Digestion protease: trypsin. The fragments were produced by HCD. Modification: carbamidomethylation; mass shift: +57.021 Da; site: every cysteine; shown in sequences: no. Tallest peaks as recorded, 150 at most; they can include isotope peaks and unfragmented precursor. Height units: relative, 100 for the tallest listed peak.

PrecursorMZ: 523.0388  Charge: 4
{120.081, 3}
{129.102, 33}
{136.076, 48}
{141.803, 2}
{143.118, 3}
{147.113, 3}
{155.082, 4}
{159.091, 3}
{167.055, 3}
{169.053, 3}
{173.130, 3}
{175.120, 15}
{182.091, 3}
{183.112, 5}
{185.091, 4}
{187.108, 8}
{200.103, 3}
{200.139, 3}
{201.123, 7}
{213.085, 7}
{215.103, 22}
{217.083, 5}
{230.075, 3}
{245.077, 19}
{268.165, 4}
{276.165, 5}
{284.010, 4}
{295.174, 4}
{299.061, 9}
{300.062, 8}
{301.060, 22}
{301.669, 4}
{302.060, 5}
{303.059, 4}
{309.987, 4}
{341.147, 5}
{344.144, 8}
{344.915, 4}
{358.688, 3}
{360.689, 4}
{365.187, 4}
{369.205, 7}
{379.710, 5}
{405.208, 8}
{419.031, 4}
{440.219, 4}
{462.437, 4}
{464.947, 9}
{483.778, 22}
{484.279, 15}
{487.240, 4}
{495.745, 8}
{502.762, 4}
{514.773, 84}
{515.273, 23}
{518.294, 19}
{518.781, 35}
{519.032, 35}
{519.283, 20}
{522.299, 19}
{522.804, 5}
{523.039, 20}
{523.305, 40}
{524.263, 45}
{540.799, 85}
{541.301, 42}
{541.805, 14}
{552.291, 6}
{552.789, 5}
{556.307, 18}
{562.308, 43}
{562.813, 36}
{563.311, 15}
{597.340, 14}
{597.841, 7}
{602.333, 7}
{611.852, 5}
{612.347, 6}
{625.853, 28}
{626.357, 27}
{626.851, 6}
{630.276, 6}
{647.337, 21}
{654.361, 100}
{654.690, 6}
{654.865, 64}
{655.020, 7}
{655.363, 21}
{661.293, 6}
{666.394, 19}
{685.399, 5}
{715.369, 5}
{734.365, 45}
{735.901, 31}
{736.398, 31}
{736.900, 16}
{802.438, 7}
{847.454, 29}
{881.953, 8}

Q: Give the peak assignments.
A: 175.12 [y1] | 666.39 [y6] | 483.78 [y9^2] | 540.80 [y10^2] | 597.34 [y11^2] | 625.85 [y12^2] | 654.36 [y13^2] | 735.90 [y14^2] | 200.14 [b2] | 183.11 [b2-17] | 602.33 [b5-17] | 301.67 [b5-17^2] | 440.22 [b8-17^2] | 518.78 [parent-17^4] | 523.04 [parent^4] | 173.13 [int. VT-28] | 201.12 [int. VT] | 136.08 [imm(Y)] | 484.28 [y9^2 M+1] | 519.03 [parent-17^4 M+1] | 519.28 [parent-17^4 M+2] | 541.30 [y10^2 M+1] | 541.81 [y10^2 M+2] | 597.84 [y11^2 M+1] | 626.36 [y12^2 M+1] | 654.87 [y13^2 M+1] | 655.36 [y13^2 M+2] | 736.40 [y14^2 M+1] | 736.90 [y14^2 M+2]

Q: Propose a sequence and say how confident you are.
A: KAKYQYGGLNSGRPVTPPR - 0.99